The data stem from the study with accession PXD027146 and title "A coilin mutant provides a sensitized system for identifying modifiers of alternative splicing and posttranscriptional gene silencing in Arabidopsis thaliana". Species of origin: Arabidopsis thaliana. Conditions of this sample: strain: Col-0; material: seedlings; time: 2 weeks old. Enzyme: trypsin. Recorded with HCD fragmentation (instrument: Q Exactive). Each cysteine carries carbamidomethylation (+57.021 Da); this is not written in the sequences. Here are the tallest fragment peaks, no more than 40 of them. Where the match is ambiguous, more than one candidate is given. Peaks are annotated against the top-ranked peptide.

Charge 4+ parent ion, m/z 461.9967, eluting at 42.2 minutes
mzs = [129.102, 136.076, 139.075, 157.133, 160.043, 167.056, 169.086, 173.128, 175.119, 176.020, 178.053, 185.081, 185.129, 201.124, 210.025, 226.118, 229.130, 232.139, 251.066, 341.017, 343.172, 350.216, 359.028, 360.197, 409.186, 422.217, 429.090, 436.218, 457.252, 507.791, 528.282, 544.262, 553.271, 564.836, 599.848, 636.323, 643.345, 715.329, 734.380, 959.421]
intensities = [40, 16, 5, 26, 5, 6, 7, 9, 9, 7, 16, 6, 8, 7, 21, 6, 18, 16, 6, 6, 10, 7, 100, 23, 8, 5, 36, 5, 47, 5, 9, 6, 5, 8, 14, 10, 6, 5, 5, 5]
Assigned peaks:
- y4, 457.252
- a2, 157.133
- y3, 360.197
- y4++, 229.130
- immonium Y, 136.076
- y2, 232.139
- b11-H2O++, 636.323
- y3-NH3, 343.172
- y1, 175.119
- b9++, 528.282
- b2, 185.129
- y6, 643.345
- b13-H2O++, 734.380
Plausible peptides:
- AIKYVDVEHFSVPQGR	fairly high, 90%
Modified residues: none | Theoretical neutral mass: 1843.9581 Da | Bond coverage: 7 of 15 | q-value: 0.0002 | Measured neutral mass: 1843.958 Da